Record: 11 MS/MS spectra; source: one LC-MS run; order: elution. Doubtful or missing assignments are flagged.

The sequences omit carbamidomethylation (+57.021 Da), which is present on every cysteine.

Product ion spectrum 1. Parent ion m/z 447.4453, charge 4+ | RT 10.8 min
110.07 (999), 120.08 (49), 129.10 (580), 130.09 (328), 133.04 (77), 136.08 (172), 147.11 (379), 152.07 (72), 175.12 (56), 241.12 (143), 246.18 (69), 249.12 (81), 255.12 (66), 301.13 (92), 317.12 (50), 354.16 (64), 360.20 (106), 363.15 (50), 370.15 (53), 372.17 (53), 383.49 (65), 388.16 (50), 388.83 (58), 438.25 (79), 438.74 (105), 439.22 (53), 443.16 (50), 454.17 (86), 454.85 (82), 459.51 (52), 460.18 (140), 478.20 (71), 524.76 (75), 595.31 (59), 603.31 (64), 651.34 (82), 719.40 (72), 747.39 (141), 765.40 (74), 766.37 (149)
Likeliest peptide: HYAHTDCP[+15.9949]GHADYVK (70%)
Marked peaks: 110.07 imm(H); 129.10 y1-H2O+; 130.09 y1-NH3+; 133.04 imm(C(cam)); 136.08 imm(Y); 147.11 y1+; 246.18 y2+; 255.12 b4++; 301.13 b2+; 354.16 b3-H2O+; 363.15 b6++; 372.17 b3+; 443.16 b7++; 460.18 b12+++; 595.31 y5+

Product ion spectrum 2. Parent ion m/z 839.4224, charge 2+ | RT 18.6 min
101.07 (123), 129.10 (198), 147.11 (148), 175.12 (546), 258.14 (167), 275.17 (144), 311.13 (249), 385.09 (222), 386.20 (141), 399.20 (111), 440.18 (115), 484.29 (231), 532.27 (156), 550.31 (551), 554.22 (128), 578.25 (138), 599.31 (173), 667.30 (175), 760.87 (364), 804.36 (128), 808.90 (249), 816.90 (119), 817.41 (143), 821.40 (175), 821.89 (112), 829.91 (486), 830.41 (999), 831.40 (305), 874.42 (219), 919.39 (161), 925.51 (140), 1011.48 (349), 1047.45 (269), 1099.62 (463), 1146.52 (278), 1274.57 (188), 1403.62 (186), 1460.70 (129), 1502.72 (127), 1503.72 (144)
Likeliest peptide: IVRDDMLCAGNTRR selected as M+1 (55%)
Marked peaks: 175.12 y1+; 484.29 b4+; 599.31 b5+; 829.91 parent-H2O++; 830.41 parent-NH3++; 1502.72 b13+; 1503.72 b13+ iso1

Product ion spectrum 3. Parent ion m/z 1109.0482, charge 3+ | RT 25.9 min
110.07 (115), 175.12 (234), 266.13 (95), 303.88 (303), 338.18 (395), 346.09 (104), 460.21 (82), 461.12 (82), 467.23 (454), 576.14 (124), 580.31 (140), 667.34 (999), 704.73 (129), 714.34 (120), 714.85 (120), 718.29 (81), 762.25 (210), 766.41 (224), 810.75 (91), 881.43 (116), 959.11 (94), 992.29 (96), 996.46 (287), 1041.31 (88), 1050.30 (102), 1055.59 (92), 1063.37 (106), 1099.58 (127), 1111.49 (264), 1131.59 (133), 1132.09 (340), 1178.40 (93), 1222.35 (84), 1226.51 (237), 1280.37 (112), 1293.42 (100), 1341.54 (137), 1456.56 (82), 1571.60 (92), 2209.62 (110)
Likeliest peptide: HQGHEEDDDDDDDDDDDDDDDDVSIEYR selected as M+1 (99%)
Molecular formula: C127H174N36O70 | Calculated mass: 3323.1162 Da | Organism: Homo sapiens
Marked peaks: 110.07 imm(H); 175.12 y1+; 266.13 b2+; 338.18 y2+; 346.09 internal-DDD; 460.21 b4+; 461.12 internal-DDDD; 467.23 y3+; 580.31 y4+; 667.34 y5+; 704.73 b12++; 718.29 b6+; 762.25 b13++; 766.41 y6+; 810.75 b14-H2O++; 881.43 y7+; 992.29 b17++; 996.46 y8+; 1041.31 b18-NH3++; 1063.37 b9+; 1111.49 y9+; 1178.40 b10+; 1222.35 b21++; 1226.51 y10+; 1293.42 b11+; 1341.54 y11+; 1456.56 y12+; 1571.60 y13+

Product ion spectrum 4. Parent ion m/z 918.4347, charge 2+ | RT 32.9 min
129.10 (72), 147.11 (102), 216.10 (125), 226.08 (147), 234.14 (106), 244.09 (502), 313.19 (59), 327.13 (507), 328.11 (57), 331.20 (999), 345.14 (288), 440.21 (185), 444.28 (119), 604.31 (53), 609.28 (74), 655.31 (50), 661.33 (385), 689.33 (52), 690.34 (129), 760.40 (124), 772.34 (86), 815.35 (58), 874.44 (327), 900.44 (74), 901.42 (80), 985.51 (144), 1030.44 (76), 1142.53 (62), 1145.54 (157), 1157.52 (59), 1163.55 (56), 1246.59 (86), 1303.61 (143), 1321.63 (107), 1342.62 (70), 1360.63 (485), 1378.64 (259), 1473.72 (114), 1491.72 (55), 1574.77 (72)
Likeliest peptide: no peptide assigned

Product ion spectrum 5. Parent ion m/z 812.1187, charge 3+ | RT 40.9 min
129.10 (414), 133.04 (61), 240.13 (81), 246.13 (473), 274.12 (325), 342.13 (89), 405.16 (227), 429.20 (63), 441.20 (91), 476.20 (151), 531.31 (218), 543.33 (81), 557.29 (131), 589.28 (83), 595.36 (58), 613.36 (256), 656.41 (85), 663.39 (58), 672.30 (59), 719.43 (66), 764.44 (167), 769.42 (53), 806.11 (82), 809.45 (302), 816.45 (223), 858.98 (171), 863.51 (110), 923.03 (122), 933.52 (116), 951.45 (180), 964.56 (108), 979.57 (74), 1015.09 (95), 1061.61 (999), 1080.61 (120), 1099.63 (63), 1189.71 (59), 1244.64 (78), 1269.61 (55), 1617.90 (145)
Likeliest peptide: CLMALKVPTTEKPTVTVNFRK selected as M+1 (99%)
Molecular formula: C108H185N29O30S2 | Calculated mass: 2432.3284 Da | Organism: Homo sapiens
Marked peaks: 129.10 y1-H2O+; 133.04 a1+; 246.13 a2+; 274.12 b2+; 405.16 b3+; 429.20 internal-PTTE; 476.20 b4+; 531.31 y9++; 557.29 internal-PTTEK; 589.28 b5+; 595.36 y10++; 663.39 y5+; 764.44 y6+; 806.11 parent-NH3+++; 809.45 y14++; 816.45 b7+; 858.98 y15++; 863.51 y7+; 923.03 y16++; 964.56 y8+; 979.57 y17++; 1015.09 y18++; 1061.61 y9+; 1080.61 y19++; 1189.71 y10+; 1244.64 b11+; 1617.90 y14+

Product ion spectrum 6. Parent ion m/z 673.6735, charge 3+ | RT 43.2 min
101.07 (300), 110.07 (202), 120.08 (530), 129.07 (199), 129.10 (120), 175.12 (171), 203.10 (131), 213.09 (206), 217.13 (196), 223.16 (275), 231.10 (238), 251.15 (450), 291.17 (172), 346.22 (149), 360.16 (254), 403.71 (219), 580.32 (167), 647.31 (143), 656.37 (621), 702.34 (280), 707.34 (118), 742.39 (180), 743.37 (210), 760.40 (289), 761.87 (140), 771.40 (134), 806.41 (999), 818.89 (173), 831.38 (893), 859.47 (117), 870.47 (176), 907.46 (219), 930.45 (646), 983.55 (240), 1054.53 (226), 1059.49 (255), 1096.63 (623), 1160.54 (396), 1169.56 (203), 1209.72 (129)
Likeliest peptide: QKGADFLVTEVEN[-17.0265]GGSLGSK (35%)
Marked peaks: 101.07 a1+; 120.08 b2-H2O++; 129.10 y1-H2O+; 291.17 y3+; 647.31 b6+; 702.34 y8+; 742.39 b7-H2O+; 743.37 b7-NH3+; 760.40 b7+; 831.38 y9+; 859.47 b8+; 930.45 y10+; 1059.49 y11+; 1160.54 y12+

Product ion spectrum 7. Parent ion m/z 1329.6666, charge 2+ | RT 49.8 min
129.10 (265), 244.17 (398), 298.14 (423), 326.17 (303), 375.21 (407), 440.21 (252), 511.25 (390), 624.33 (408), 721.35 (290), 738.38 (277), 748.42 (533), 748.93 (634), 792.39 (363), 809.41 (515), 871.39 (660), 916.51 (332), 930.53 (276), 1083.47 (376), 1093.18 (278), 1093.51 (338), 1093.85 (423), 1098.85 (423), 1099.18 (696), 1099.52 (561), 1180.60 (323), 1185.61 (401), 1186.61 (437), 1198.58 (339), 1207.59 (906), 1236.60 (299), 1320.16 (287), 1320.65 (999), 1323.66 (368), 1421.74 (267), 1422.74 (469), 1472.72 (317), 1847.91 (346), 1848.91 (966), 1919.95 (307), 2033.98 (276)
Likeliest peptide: APEVNLNAPDVDVHGPDWNLKMPK selected as M+2 (90%)
Molecular formula: C118H182N32O36S | Calculated mass: 2655.3115 Da | Organism: Homo sapiens
Marked peaks: 129.10 y1-H2O+; 244.17 y2+; 298.14 b3+; 326.17 internal-PEV; 375.21 y3+; 440.21 internal-PEVN; 511.25 b5+; 624.33 b6+; 721.35 b7-NH3+; 738.38 b7+; 792.39 b8-NH3+; 809.41 b8+; 916.51 y7+; 1185.61 y10+; 1186.61 y10+ iso1; 1198.58 b22-NH3++; 1320.16 parent-NH3++; 1320.65 parent-NH3++ iso1; 1421.74 y12+; 1422.74 y12+ iso1; 1847.91 y16+; 1848.91 y16+ iso1

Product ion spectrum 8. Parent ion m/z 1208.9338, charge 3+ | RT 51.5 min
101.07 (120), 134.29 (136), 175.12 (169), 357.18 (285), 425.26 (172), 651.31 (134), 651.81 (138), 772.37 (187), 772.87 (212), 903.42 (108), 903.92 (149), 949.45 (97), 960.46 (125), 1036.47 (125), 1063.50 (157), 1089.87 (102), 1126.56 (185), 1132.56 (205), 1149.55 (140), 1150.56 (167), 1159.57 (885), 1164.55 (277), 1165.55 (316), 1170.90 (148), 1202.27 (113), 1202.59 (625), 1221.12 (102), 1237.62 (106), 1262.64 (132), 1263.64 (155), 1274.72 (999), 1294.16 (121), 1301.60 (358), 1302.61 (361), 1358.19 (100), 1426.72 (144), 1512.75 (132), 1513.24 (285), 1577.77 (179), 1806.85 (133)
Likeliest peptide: IDQLEGDHQLIQEALIFDN[+0.9840]KHTNYTMEHIR selected as M+2 (60%); IDQLEGDHQLIQ[+0.9840]EALIFDNKHTNYTMEHIR selected as M+2 (20%); IDQLEGDHQLIQEALIFDNKHTNYTMEHIR selected as M+3 (10%)
Organism: Homo sapiens
Marked peaks for the leading candidate: 101.07 imm(Q); 175.12 y1+; 357.18 b3+; 425.26 y3+; 651.31 y10++; 651.81 y10++ iso1; 772.87 y12++; 903.92 y14++; 949.45 y7+; 960.46 y15++; 1036.47 b9+; 1063.50 y8+; 1149.55 b10+; 1150.56 b10+ iso1; 1164.55 y9+; 1165.55 y9+ iso1; 1202.27 parent-H2O+++; 1202.59 parent-NH3+++; 1221.12 b21-H2O++; 1237.62 y20++; 1262.64 b11+; 1263.64 b11+ iso1; 1294.16 y21++; 1301.60 y10+; 1302.61 y10+ iso1; 1358.19 y22++; 1426.72 y23++; 1512.75 y25++; 1513.24 y25++ iso1; 1806.85 y14+

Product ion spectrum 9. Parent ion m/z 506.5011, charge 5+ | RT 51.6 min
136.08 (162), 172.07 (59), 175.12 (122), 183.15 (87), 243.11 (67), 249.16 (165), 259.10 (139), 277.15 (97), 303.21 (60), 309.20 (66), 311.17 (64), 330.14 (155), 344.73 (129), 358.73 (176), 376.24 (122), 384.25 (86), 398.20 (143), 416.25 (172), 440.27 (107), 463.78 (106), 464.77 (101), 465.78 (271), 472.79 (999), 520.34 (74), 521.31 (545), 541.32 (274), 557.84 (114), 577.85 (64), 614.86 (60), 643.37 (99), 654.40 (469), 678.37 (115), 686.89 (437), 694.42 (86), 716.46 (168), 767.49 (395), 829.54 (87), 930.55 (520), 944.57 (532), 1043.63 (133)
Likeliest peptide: IHRLPVIDPISGNALYILTHKR selected as M+2 (99%)
Molecular formula: C116H192N34O29 | Calculated mass: 2525.4594 Da | Organism: Homo sapiens
Marked peaks: 136.08 imm(Y); 172.07 internal-GN; 175.12 y1+; 243.11 internal-GNA; 249.16 internal-LY-CO; 259.10 internal-SGN; 277.15 internal-LY; 303.21 y2+; 309.20 b5++; 330.14 internal-SGNA; 358.73 b6++; 384.25 y6++; 440.27 y3+; 463.78 b8-H2O++; 465.78 y7++; 472.79 b8++; 520.34 b4+; 521.31 b9++; 541.32 y4+; 557.84 y9++; 577.85 b10++; 614.86 y10++; 643.37 y11++; 654.40 y5+; 678.37 y12-NH3++; 686.89 y12++; 716.46 b6+; 767.49 y6+; 829.54 b7+; 930.55 y7+; 944.57 b8+; 1043.63 y8+

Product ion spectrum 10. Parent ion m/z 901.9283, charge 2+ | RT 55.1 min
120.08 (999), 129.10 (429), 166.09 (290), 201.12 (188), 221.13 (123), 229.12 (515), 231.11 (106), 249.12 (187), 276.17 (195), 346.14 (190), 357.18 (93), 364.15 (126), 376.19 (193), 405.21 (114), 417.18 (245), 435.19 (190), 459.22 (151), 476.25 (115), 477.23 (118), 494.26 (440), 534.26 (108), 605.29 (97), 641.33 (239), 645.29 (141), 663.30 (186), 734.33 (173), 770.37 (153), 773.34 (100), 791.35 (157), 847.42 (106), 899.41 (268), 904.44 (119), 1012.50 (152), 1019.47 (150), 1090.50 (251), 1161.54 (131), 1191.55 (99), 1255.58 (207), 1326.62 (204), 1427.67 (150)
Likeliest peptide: IDFTADQIEEFKEAF (99%)
Molecular formula: C83H119N17O28 | Calculated mass: 1801.8410 Da | Precursor error: +0.6 ppm | Organism: Homo sapiens
Marked peaks: 120.08 imm(F); 166.09 y1+; 201.12 a2+; 221.13 internal-FT-CO; 229.12 b2+; 231.11 internal-FT-H2O; 249.12 internal-FT; 276.17 internal-FK; 346.14 internal-DFT-H2O; 357.18 internal-DQI; 364.15 internal-DFT; 376.19 b3+; 405.21 internal-EFK; 435.19 internal-DFTA; 459.22 b4-H2O+; 476.25 y4-H2O+; 477.23 b4+; 494.26 y4+; 534.26 internal-EEFK; 641.33 y5+; 645.29 b6-H2O+; 663.30 b6+; 770.37 y6+; 773.34 b7-H2O+; 791.35 b7+; 899.41 y7+; 904.44 b8+; 1012.50 y8+; 1255.58 y10+; 1326.62 y11+; 1427.67 y12+

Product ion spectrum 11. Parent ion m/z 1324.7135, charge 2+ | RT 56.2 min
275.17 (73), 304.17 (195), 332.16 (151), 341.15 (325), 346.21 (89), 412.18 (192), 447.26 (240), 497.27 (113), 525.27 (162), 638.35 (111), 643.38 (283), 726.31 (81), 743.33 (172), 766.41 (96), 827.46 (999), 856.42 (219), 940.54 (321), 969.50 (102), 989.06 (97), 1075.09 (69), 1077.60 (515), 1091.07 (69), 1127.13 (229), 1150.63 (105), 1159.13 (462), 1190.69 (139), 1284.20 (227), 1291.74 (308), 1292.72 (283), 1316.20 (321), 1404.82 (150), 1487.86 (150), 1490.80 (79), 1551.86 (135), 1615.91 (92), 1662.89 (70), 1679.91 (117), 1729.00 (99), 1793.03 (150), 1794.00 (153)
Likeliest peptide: W[+31.9898]LPAGDALLQM[+15.9949]ITIHLPSPVTAQK (90%)
Molecular formula: C120H194N30O35S | Calculated mass: 2647.4044 Da | Precursor error: +3.1 ppm | Organism: Homo sapiens
Marked peaks: 275.17 y2+; 304.17 a2+; 332.16 b2+; 341.15 internal-PAGD; 346.21 y3+; 412.18 internal-PAGDA; 447.26 y4+; 497.27 internal-PVTAQ; 525.27 internal-PAGDAL; 643.38 y6+; 743.33 b7+; 827.46 y8+; 856.42 b8+; 940.54 y9+; 969.50 b9+; 989.06 y18++; 1075.09 y20++; 1077.60 y10+; 1127.13 y22-CH4SO++; 1159.13 y22++; 1190.69 y11+; 1291.74 y12+; 1316.20 parent-NH3++; 1404.82 y13+; 1487.86 y14-CH4SO+; 1551.86 y14+; 1615.91 y15-CH4SO+; 1662.89 y15-NH3+; 1679.91 y15+; 1729.00 y16-CH4SO+

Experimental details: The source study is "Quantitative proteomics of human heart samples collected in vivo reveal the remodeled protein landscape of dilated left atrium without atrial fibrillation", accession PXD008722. Origin (species): Homo sapiens. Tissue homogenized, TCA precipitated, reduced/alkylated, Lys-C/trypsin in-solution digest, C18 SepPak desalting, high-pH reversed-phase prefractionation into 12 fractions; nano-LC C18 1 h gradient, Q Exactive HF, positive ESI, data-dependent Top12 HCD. The sample: material: right atrium biopsy; clinical group: mitral valve regurgitation; fraction: 7. The digestion used trypsin. Fragmentation type: HCD.